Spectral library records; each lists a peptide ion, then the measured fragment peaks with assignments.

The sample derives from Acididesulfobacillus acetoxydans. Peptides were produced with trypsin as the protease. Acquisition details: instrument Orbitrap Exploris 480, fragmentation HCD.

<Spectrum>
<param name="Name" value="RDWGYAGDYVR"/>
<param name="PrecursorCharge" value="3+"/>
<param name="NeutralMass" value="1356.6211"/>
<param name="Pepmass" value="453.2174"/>
<mz>101.072 102.055 120.081 129.103 130.066 136.076 143.119 147.114 171.114 175.120 177.103 185.167 199.182 201.125 204.136 205.098 215.140 229.120 243.135 246.158 293.174 293.675 312.664 333.169 333.669 342.204 343.163 375.200 437.253 444.232 471.334 472.346 477.283 488.285 489.287 515.239 527.811 532.347 541.303 541.806 552.285 585.339 586.341 593.354 599.317 600.328 609.302 650.309 677.336 678.322 680.339 698.387 699.380 700.386 711.363 729.419 730.422 791.418 842.505 843.508 844.514 942.570 943.577 1072.622</mz>
<intensity>7 11 29 32 7 73 67 10 21 19 67 10 40 7 9 24 22 7 31 17 12 26 8 8 22 11 8 11 29 7 12 12 10 7 7 62 8 10 8 14 13 59 100 9 30 7 52 20 19 72 31 7 17 43 10 8 17 19 7 18 22 11 20 11</intensity>
<assignment>"" "" "" "" "" "immonium Y" "" "" "" "y1" "" "" "" "" "" "" "" "" "" "" "" "" "" "" "" "" "" "" "y3" "" "" "" "" "" "" "b4" "" "" "" "" "y4" "" "" "" "" "" "y5" "" "" "" "y6" "" "" "" "" "" "" "" "" "" "" "" "" ""</assignment>
</Spectrum>
Est. probability: 99%

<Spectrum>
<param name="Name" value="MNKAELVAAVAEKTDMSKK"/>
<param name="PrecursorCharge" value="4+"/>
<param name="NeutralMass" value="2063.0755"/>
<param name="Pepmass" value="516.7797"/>
<mz>102.055 104.053 129.103 136.077 143.119 147.113 155.083 171.114 173.093 185.167 201.089 228.135 242.152 244.167 258.147 274.191 275.173 341.222 343.203 371.198 375.210 379.879 397.213 441.287 475.259 507.272 519.270 520.789 529.277 568.805 569.314 574.273 593.274 599.297 604.323 612.988 616.353 617.352 626.331 626.842 628.346 639.359 639.844 645.022 668.381 669.866 685.407 687.354 689.372 692.343 693.354 699.369 709.357 717.397 718.401 755.388 786.431 805.432 813.446 831.489 837.460 854.468 870.429 1037.543</mz>
<intensity>26 23 73 20 20 27 13 17 24 15 24 36 15 61 16 14 25 15 16 16 16 21 12 14 12 12 49 14 12 36 100 12 49 35 50 17 12 22 17 13 16 12 77 12 19 12 12 44 16 50 16 40 17 21 49 24 13 16 20 26 14 19 16 16</intensity>
<assignment>"immonium E" "immonium M" "y1-H2O" "" "" "y1" "" "" "" "" "" "" "int(VAA)" "" "" "" "" "" "" "" "" "" "" "" "" "" "y9++" "" "" "y10++" "" "b5" "" "" "y11++" "" "" "" "" "" "" "" "y12++" "y18+++" "" "b13-NH3++" "" "b6" "y13++" "" "" "" "y6" "" "" "" "b7" "" "" "" "y7" "" "" "y9"</assignment>
</Spectrum>
Est. probability: 99%

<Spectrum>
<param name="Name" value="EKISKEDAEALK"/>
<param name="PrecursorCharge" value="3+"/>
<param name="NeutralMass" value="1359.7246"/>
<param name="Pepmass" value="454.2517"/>
<mz>102.055 110.072 129.103 130.087 136.077 147.114 155.119 175.121 186.125 214.120 216.136 222.125 223.108 240.136 249.161 258.147 260.199 331.235 335.208 347.221 349.201 353.219 358.215 387.154 401.750 405.563 405.896 406.715 411.235 420.164 422.758 440.250 442.252 442.575 445.261 448.249 452.246 460.281 479.778 481.282 486.756 495.763 506.751 519.247 531.317 535.294 542.273 544.299 552.306 573.289 594.366 600.838 646.350 648.278 661.387 693.433 695.433 773.367 775.390 844.398 883.455 903.488 990.512 1083.544</mz>
<intensity>12 5 100 22 11 30 3 6 28 16 7 5 3 23 5 4 8 7 5 7 4 8 4 3 4 3 4 3 3 4 8 5 4 3 3 37 6 6 3 5 3 26 4 4 12 3 5 19 22 3 15 6 13 8 5 31 3 3 15 4 4 4 5 4</intensity>
<assignment>"a1" "" "y1-H2O" "y1-NH3" "" "y1" "" "" "" "" "int(SK)" "" "" "b2-H2O" "" "b2" "y2" "y3" "" "" "b6-H2O++" "b3-H2O" "" "int(DAEA)" "" "" "" "b7-H2O++" "y11+++" "" "" "b4-H2O" "" "" "" "precursor-H2O+++" "y8++" "y4" "" "" "y9-H2O++" "y9++" "b9-H2O++" "" "y5" "" "b10-H2O++" "" "y10++" "" "" "" "y6" "" "" "" "" "" "y7" "" "b8-H2O" "y8" "y9" "b10-H2O"</assignment>
</Spectrum>
Est. probability: 99%